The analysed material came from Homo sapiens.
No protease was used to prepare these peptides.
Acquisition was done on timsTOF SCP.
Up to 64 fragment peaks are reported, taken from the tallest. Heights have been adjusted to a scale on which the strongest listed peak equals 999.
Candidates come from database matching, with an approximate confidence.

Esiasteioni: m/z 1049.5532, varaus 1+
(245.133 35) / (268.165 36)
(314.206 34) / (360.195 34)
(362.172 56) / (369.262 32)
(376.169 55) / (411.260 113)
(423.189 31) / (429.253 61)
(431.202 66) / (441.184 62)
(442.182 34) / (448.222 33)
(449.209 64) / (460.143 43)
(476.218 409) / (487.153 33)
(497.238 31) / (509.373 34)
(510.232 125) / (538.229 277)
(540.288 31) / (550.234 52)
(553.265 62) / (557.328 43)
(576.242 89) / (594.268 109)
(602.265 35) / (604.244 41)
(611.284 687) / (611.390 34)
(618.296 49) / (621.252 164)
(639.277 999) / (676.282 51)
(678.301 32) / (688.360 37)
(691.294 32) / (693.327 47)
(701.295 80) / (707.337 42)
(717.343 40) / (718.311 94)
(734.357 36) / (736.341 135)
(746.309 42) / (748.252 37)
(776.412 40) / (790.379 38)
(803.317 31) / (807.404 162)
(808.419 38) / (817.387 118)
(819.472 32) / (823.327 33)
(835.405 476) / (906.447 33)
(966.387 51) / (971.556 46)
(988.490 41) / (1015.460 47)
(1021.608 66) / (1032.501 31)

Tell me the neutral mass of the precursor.
Take the m/z, subtract 1.00728, multiply what remains by 1, and you get 1048.546 Da.

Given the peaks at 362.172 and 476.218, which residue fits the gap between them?
Observed difference: 114.046. Matching residue: asparagine (N). Residue mass: 114.043.

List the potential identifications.
TPYNYPVPV, fairly confident, 90%

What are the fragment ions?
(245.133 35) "n/a" / (268.165 36) "n/a"
(314.206 34) "y3" / (360.195 34) "int YPV"
(362.172 56) "b3" / (369.262 32) "n/a"
(376.169 55) "n/a" / (411.260 113) "y4"
(423.189 31) "n/a" / (429.253 61) "n/a"
(431.202 66) "n/a" / (441.184 62) "int YNY"
(442.182 34) "int YNY isotope" / (448.222 33) "a4"
(449.209 64) "n/a" / (460.143 43) "n/a"
(476.218 409) "b4" / (487.153 33) "n/a"
(497.238 31) "n/a" / (509.373 34) "n/a"
(510.232 125) "n/a" / (538.229 277) "int PYNY"
(540.288 31) "n/a" / (550.234 52) "n/a"
(553.265 62) "n/a" / (557.328 43) "n/a"
(576.242 89) "n/a" / (594.268 109) "n/a"
(602.265 35) "n/a" / (604.244 41) "n/a"
(611.284 687) "a5" / (611.390 34) "n/a"
(618.296 49) "n/a" / (621.252 164) "b5-H2O"
(639.277 999) "b5" / (676.282 51) "n/a"
(678.301 32) "n/a" / (688.360 37) "y6"
(691.294 32) "n/a" / (693.327 47) "n/a"
(701.295 80) "n/a" / (707.337 42) "n/a"
(717.343 40) "n/a" / (718.311 94) "b6-H2O"
(734.357 36) "int PYNYPV" / (736.341 135) "b6"
(746.309 42) "n/a" / (748.252 37) "n/a"
(776.412 40) "n/a" / (790.379 38) "n/a"
(803.317 31) "n/a" / (807.404 162) "a7"
(808.419 38) "a7 isotope" / (817.387 118) "b7-H2O"
(819.472 32) "n/a" / (823.327 33) "n/a"
(835.405 476) "b7" / (906.447 33) "n/a"
(966.387 51) "n/a" / (971.556 46) "n/a"
(988.490 41) "n/a" / (1015.460 47) "n/a"
(1021.608 66) "n/a" / (1032.501 31) "prec-NH3"